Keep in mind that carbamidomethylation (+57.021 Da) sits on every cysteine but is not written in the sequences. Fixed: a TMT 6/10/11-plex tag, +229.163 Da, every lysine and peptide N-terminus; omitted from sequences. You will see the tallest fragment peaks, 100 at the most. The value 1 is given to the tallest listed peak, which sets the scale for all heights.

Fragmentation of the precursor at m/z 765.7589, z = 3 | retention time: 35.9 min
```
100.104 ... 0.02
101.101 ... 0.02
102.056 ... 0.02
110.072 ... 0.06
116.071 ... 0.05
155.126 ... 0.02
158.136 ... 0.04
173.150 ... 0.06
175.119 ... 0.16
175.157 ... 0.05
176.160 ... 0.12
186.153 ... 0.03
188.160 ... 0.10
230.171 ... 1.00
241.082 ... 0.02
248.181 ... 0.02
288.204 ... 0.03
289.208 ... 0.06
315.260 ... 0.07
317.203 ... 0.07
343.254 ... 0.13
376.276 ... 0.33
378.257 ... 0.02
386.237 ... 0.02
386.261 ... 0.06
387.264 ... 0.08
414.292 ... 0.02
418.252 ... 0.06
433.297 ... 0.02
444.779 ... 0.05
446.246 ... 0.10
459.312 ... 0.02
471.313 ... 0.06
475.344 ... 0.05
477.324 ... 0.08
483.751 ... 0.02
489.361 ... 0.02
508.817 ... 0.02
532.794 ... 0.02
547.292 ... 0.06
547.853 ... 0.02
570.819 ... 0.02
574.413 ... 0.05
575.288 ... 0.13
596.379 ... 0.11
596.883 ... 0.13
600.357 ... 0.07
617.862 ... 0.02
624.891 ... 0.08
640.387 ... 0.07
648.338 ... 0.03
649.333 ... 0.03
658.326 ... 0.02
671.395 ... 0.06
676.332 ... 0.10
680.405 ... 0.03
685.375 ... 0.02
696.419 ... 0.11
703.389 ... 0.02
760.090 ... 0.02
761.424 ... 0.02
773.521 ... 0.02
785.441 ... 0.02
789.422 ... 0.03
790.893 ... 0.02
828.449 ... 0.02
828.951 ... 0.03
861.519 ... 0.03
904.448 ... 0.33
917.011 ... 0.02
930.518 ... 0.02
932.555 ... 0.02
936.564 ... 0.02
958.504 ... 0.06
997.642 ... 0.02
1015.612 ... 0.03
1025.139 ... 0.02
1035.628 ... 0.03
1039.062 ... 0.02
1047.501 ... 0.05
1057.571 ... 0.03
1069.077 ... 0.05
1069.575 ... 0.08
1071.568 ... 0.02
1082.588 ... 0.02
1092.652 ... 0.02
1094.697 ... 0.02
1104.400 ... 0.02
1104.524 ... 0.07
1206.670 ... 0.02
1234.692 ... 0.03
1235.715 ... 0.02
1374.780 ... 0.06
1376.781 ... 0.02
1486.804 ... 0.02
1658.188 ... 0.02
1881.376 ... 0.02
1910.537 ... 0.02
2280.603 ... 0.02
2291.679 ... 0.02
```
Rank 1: SEETLDE(me)GPPKYTK
Estimated confidence: 90%
Mods: methylation on E7 | Molecular formula: C94[13C]12H170N19[15N]3O33 | Monoisotopic mass: 2294.2614 Da | Precursor error: -2.9 ppm | Explained intensity: 56% | Bonds covered: 13 of 13 | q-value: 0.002 | From protein: Peptidyl-prolyl cis-trans isomerase FKBP3 (Fkbp3, Q62446) | Protein's organism: Mus musculus | Precursor neutral mass: 2294.255 Da | Order taken from the database: none
Fragment assignments:
102.056 → Imm-E
230.171 → tag ion
289.208 → a1
317.203 → b1
376.276 → y1
418.252 → a2
446.246 → b2
459.312 → y2-18
477.324 → y2
547.292 → a3
547.853 → y5^2
575.288 → b3
596.379 → y6^2
596.883 → y6^2+i
624.891 → y7^2
640.387 → y3
648.338 → a4
658.326 → b4-18
676.332 → b4
696.419 → y8^2
760.090 → precursor-17^3
761.424 → a5
789.422 → b5
828.449 → b11^2
828.951 → b11^2+i
904.448 → b6
917.011 → y12-17^2
997.642 → y4
1047.501 → b7
1094.697 → y5
1104.524 → b8

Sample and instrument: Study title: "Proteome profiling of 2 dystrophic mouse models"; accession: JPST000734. Biological source: Mus musculus. The sample: strain: C57BL/6 background; material: tibialis anterior muscle; health: mixed: healthy and Duchenne muscular dystrophy models; time: 80 weeks of age; multiplexed genotypes: wild type, mdx, mdx52 (3 mice each); fraction: IEF fraction 60. Digestion protease: trypsin. Instrument and fragmentation method: Q Exactive, HCD.